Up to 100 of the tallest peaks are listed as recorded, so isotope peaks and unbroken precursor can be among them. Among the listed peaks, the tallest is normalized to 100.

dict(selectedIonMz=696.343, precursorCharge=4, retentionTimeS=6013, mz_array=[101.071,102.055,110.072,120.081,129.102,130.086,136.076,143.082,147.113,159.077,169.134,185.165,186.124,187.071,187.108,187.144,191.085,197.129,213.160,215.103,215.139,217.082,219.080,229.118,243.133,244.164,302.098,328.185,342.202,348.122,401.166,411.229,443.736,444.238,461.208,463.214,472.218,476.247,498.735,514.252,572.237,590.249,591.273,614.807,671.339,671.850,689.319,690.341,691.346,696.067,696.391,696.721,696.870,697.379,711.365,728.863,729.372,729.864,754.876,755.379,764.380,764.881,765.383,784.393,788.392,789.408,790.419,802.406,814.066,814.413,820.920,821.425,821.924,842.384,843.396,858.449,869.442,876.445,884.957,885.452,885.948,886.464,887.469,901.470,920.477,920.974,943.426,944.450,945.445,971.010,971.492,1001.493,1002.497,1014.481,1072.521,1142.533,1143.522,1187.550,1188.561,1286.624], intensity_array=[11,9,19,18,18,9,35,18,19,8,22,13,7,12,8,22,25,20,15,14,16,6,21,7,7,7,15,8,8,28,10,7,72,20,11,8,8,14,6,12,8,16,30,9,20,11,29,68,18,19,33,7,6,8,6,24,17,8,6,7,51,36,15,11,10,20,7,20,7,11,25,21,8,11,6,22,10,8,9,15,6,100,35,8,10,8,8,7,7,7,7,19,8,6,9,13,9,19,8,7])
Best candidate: TFTSNKSM(ox)EIEVLVDADPVVDNSQK, probability 90%
Modified residues: oxidation on M8
Calculated monoisotopic mass: 2781.3379 Da
Intensity explained: 37%
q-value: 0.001
Source protein: Cytosolic acyl coenzyme A thioester hydrolase (Acot7, Q91V12)
Organism: Mus musculus
Neutral mass: 2781.343 Da
Peptide ends: one end was not made by the enzyme
Order taken from the database: T1-I10, E11-L13, N22-Q24
Peaks accounted for:
101.071	imm. Q
102.055	imm. E
120.081	imm. F
129.102	y(1)-18
130.086	y(1)-17
147.113	y(1)
302.098	internal DAD
328.185	internal LVD
342.202	internal IEV
401.166	internal VDAD
443.736	y(8)(2+)
444.238	y(8)(2+) isotope
476.247	y(4)
591.273	y(5)
690.341	y(6)
691.346	y(6) isotope
789.408	y(7)
814.413	y(15)(2+)
869.442	y(8)-17
886.464	y(8)
887.469	y(8) isotope
1001.493	y(9)
1002.497	y(9) isotope
1072.521	y(10)
1187.550	y(11)
1188.561	y(11) isotope
1286.624	y(12)

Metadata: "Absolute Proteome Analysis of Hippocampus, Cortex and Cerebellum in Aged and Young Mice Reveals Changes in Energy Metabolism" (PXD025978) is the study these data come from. Sample: Mus musculus. Experimental condition: strain: C57BL/10J; extract: SDS lysate, MED FASP LysC and trypsin digest. Enzyme used for proteolysis: trypsin. Acquisition: HCD on Q Exactive HF.